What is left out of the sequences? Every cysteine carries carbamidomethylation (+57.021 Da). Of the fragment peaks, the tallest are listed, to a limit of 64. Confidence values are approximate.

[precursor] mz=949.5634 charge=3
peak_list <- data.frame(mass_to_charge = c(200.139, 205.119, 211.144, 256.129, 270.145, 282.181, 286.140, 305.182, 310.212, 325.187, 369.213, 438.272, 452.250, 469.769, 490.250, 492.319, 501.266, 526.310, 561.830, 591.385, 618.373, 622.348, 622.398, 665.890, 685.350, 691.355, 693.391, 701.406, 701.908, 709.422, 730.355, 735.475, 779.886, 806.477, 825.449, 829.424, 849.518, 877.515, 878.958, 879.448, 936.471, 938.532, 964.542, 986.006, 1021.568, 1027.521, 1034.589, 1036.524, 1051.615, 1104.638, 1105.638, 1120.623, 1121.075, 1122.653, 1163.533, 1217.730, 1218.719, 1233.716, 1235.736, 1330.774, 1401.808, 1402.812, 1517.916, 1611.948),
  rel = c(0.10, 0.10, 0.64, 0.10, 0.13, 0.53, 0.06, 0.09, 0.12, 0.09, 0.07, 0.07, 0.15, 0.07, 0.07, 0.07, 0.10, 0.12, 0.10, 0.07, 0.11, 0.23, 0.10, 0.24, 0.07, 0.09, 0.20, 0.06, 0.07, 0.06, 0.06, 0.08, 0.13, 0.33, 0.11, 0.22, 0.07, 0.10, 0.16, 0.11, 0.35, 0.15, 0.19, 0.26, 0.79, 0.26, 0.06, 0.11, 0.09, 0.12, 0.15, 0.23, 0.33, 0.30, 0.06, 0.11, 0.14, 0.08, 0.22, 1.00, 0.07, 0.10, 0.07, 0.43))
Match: ATTLNPNLLLAIPLAPLVGSAIAGLFGTK [near certain]
Molecular formula: C133H224N32O36
Precursor error: +0.1 ppm
Matched intensity: 65%
Bonds covered: 16 of 28
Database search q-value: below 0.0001
Protein: NADH dehydrogenase chain L (nuoL, Q0KCR9)
Protein positions: 2-30
Species: Cupriavidus necator
Neutral mass: 2845.668 Da
Order taken from the database: A1-N5, P6-L8, P13-L14, L17-V18, A23-L25, G27-K29
Ions assigned: internal-IP 211.144, b3-H2O 256.129, internal-AIP 282.181, y3 305.182, internal-PLV 310.212, internal-LNP 325.187, b4-H2O 369.213, internal-PNLL 438.272, y4 452.250, internal-PLAPL 492.319, b5 501.266, internal-PLAPLV 591.385, y14 2+ 665.890, y7 693.391, y15 2+ 701.406, y15 2+ 13C 701.908, y8 806.477, b8 825.449, y9 877.515, b9 938.532, y10 964.542, y11 1021.568, b10-NH3 1034.589, b10 1051.615, b11-H2O 1104.638, b11-H2O 13C 1105.638, b11 1122.653, b12-H2O 1217.730, b12-NH3 1218.719, y13 1233.716, b12 1235.736, y14 1330.774, y15 1401.808, y15 13C 1402.812, y17 1611.948

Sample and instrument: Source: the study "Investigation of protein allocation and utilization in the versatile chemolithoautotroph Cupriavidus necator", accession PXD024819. Organism(s): Cupriavidus necator H16. Conditions of this sample: strain: H16 (DSM 428); genome: GCA_000009285.2; material: whole cells; setting: chemostat steady state; medium: minimal medium, ammonium limitation (fructose carbon source); dilution rate: 0.20 per hour. Cleavage enzyme: trypsin. Fragmentation was carried out by HCD, with Q Exactive HF as the instrument.